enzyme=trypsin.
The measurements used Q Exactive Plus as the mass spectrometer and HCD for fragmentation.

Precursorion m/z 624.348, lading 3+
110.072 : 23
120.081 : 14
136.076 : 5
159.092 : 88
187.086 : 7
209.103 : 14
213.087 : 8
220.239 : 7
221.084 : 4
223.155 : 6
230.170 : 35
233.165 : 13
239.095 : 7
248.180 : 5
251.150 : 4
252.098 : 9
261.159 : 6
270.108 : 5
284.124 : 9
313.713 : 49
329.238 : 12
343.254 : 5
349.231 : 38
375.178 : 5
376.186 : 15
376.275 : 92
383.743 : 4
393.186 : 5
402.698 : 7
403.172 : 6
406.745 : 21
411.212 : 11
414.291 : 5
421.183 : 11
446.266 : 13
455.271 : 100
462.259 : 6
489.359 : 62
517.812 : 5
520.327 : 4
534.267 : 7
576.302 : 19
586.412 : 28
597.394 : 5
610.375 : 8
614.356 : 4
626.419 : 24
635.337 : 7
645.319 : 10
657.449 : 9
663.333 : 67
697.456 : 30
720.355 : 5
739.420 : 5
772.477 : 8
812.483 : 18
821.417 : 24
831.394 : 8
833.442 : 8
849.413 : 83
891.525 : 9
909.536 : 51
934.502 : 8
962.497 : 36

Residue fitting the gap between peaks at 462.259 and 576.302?
Gap: 114.043 | Match: asparagine (N) | Residue mass: 114.043

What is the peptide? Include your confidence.
[TMT6plex]-TMNSWIPN[Deamidated]AHIK[TMT6plex]
Reliability: 0.99
Next best: none found

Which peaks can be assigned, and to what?
110.072 imm H, 159.092 imm W, 209.103 internal AH, 213.087 internal PN[Deamidated], 223.155 internal HI-CO, 230.170 tag ion, 251.150 internal HI, 284.124 internal PN[Deamidated]A, 313.713 y3^2, 349.231 y4^2, 376.275 y1, 406.745 y5^2, 421.183 internal PN[Deamidated]AH, 455.271 y6^2, 462.259 b2, 489.359 y2, 534.267 internal PN[Deamidated]AHI, 576.302 b3, 626.419 y3, 635.337 a4, 645.319 b4-H2O, 663.333 b4, 697.456 y4, 812.483 y5, 821.417 a5, 849.413 b5, 909.536 y6, 934.502 a6, 962.497 b6

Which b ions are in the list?
b2, b3, b4, b5 and b6.

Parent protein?
Transaldolase (E8L03_20695, A0ABX6NLS1), residues 102 to 113; number of other genes with the same peptide: 1.